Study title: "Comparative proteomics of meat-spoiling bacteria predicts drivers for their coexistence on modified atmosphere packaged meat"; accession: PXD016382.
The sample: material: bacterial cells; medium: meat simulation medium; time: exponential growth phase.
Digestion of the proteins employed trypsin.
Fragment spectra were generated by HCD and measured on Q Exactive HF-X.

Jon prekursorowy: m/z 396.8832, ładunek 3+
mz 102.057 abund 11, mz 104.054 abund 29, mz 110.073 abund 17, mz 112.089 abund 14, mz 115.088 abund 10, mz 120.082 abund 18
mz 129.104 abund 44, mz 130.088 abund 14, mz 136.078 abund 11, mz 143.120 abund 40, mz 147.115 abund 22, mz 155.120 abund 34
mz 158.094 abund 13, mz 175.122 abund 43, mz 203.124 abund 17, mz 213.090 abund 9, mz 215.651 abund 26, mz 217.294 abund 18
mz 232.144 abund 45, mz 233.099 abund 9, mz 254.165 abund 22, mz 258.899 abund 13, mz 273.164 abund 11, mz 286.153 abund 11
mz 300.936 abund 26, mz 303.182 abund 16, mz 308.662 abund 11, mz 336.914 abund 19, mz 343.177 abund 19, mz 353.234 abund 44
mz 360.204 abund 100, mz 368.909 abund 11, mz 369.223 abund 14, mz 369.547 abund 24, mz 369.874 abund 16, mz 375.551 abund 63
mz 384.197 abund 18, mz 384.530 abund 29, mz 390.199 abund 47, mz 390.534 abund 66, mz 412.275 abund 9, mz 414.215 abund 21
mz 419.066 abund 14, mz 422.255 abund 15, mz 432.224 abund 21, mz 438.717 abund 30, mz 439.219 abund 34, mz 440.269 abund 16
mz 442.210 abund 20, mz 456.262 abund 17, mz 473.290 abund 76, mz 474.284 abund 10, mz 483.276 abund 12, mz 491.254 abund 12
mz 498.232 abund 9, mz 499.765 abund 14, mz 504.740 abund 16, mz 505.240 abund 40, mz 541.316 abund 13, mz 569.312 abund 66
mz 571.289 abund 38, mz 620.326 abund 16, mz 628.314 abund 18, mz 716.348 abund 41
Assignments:
* 175.122 = y1
* 232.144 = y2
* 360.204 = y3
* 473.290 = y4
* 620.326 = y5
* 254.165 = b2
* 353.234 = b3
* 440.269 = b4
* 569.312 = b5
* 716.348 = b6
* 158.094 = y1-NH3
* 343.177 = y3-NH3
* 456.262 = y4-NH3
* 422.255 = b4-H2O
* 412.275 = a4
* 541.316 = a5
* 375.551 = prec-CH4SO+++
* 102.057 = immonium E
* 104.054 = immonium M
* 112.089 = immonium R-NH3
ID: RPVSEM(ox)IQGR
Estimated confidence: 0.99
Modified residues: oxidation on M6; Elemental formula: C48H85N17O16S; Intensity explained: 42%; Backbone bonds with an ion: 8 of 9; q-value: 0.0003; Protein's organism: Carnobacterium divergens; Measured neutral mass: 1187.628 Da